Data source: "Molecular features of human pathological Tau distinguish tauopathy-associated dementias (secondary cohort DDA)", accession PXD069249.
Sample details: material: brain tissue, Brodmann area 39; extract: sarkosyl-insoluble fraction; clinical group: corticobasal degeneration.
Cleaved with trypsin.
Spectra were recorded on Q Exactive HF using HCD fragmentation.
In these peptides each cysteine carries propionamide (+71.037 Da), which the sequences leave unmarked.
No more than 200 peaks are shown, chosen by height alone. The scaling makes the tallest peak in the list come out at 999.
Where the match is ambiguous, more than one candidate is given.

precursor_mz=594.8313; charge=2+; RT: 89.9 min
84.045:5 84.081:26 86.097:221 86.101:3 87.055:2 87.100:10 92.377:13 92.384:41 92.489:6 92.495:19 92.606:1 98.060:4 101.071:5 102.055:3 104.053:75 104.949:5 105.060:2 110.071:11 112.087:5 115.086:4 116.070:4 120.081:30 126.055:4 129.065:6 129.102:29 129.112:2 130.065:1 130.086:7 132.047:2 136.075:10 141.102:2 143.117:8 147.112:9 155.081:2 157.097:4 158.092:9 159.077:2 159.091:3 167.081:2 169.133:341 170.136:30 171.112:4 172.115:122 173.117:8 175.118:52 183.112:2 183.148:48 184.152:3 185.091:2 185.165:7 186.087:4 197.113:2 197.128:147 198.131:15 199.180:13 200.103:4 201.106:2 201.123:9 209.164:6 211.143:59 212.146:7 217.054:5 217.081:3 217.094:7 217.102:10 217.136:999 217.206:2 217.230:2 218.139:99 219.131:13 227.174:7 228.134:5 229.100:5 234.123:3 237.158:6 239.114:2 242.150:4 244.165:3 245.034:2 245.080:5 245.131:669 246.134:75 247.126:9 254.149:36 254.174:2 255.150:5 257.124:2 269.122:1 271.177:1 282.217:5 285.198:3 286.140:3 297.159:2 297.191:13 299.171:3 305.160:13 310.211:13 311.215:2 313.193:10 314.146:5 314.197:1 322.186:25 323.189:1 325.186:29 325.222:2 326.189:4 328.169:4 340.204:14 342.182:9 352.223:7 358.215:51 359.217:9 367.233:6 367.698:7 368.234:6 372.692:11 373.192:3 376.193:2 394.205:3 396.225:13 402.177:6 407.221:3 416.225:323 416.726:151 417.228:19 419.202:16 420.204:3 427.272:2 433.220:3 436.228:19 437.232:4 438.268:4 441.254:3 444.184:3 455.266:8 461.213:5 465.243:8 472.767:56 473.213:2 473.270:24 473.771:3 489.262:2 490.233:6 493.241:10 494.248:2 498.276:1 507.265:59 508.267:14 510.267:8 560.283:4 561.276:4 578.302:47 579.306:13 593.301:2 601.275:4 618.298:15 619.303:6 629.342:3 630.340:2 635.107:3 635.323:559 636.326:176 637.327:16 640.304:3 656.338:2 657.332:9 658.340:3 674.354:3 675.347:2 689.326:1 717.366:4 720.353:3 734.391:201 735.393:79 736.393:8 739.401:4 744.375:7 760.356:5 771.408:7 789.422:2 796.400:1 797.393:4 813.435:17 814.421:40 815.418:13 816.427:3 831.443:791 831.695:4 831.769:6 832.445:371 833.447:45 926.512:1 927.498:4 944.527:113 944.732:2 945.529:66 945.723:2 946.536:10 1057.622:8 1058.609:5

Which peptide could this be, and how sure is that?
MILPVGAANFR [99%]

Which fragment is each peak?
175.118 (y1); 322.186 (y2); 436.228 (y3); 507.265 (y4); 578.302 (y5); 635.323 (y6); 734.391 (y7); 367.698 (y7²⁺); 831.443 (y8); 416.225 (y8²⁺); 944.527 (y9); 472.767 (y9²⁺); 245.131 (b2); 358.215 (b3); 455.266 (b4); 158.092 (y1-NH3); 305.160 (y2-NH3); 419.202 (y3-NH3); 561.276 (y5-NH3); 618.298 (y6-NH3); 717.366 (y7-NH3); 814.421 (y8-NH3); 927.498 (y9-NH3); 340.204 (b3-H2O); 217.136 (a2); 427.272 (a4); 101.071 (internal GA-CO); 129.065 (internal GA); 129.102 (internal VG-CO); 157.097 (internal VG); 169.133 (internal PV-CO); 183.148 (internal LP-CO); 186.087 (internal AN); 197.128 (internal PV); 199.180 (internal IL-CO); 200.103 (internal GAA); 211.143 (internal LP); 227.174 (internal IL); 228.134 (internal VGA); 254.149 (internal PVG); 257.124 (internal AAN); 299.171 (internal VGAA); 310.211 (internal LPV); 314.146 (internal GAAN); 325.186 (internal PVGA); 367.233 (internal LPVG); 396.225 (internal PVGAA); 510.267 (internal PVGAAN); 86.097 (immonium L/I); 87.055 (immonium N); 104.053 (immonium M); 112.087 (immonium R-NH3); 120.081 (immonium F); 129.112 (immonium R); 87.100 (immonium L/I M+1); 170.136 (internal PV-CO M+1); 184.152 (internal LP-CO M+1); 198.131 (internal PV M+1); 212.146 (internal LP M+1); 218.139 (a2 M+1); 246.134 (b2 M+1); 255.150 (internal PVG M+1); 311.215 (internal LPV M+1); 323.189 (y2 M+1); 326.189 (internal PVGA M+1); 359.217 (b3 M+1); 416.726 (y8²⁺ M+1); 417.228 (y8²⁺ M+2); 420.204 (y3-NH3 M+1); 437.232 (y3 M+1); 473.270 (y9²⁺ M+1); 473.771 (y9²⁺ M+2); 508.267 (y4 M+1); 579.306 (y5 M+1); 619.303 (y6-NH3 M+1); 636.326 (y6 M+1); 637.327 (y6 M+2); 735.393 (y7 M+1); 736.393 (y7 M+2); 815.418 (y8-NH3 M+1); 816.427 (y8-NH3 M+2); 832.445 (y8 M+1); 833.447 (y8 M+2); 945.529 (y9 M+1); 946.536 (y9 M+2)

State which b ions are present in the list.
b2, b3 and b4.